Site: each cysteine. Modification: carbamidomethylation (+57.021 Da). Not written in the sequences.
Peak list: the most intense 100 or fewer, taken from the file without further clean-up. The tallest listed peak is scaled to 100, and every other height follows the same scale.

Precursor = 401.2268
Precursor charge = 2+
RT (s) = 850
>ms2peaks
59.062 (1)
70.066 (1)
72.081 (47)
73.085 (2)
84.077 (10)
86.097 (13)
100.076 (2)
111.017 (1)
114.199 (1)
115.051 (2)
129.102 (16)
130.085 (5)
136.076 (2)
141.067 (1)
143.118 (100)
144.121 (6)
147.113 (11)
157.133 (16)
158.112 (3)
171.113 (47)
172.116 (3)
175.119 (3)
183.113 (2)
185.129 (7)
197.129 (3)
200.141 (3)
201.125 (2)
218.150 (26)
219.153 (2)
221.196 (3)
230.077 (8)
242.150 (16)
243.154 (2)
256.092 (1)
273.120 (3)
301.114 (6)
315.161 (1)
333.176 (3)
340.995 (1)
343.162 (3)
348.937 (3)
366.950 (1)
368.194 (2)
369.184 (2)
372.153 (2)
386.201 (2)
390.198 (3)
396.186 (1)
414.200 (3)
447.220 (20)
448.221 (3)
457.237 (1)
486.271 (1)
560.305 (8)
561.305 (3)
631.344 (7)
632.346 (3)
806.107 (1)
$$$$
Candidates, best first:
1) AVALGGDAK - confident
Elemental formula: C34H60N10O12
Calculated monoisotopic mass: 800.4392 Da
Intensity explained: 86%
Bonds covered: 7 of 8
Source protein: Aspartyl/glutamyl-tRNA(Asn/Gln) amidotransferase subunit B (gatB, Q04M42)
Protein's organism: Streptococcus pneumoniae
Residues the ladder does not order: A1-V2
Fragment annotation: 72.081 imm. V, 73.085 imm. V 13C, 86.097 imm. L/I, 115.051 internal-GG, 129.102 y1-H2O, 130.085 y1-NH3, 143.118 a2, 144.121 a2 13C, 147.113 y1, 157.133 internal-AL-CO, 171.113 b2, 172.116 b2 13C, 185.129 internal-AL, 200.141 y2-H2O, 201.125 y2-NH3, 218.150 y2, 219.153 y2 13C, 230.077 internal-GGD, 242.150 b3, 243.154 b3 13C, 301.114 internal-GGDA, 333.176 y3, 343.162 internal-LGGD, 390.198 y4, 447.220 y5, 448.221 y5 13C, 560.305 y6, 561.305 y6 13C, 631.344 y7, 632.346 y7 13C

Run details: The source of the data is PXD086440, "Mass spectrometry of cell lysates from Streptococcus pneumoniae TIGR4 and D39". Species listed for the study: Streptococcus pneumoniae TIGR4 and Streptococcus pneumoniae D39. The sample: strain: TIGR4; genotype: wild type; material: cell lysate; extract: size-exclusion fractions 4-5, >10 kDa, SDS-PAGE band. Cleavage enzyme: trypsin. Tandem mass spectra were obtained on Q Exactive HF.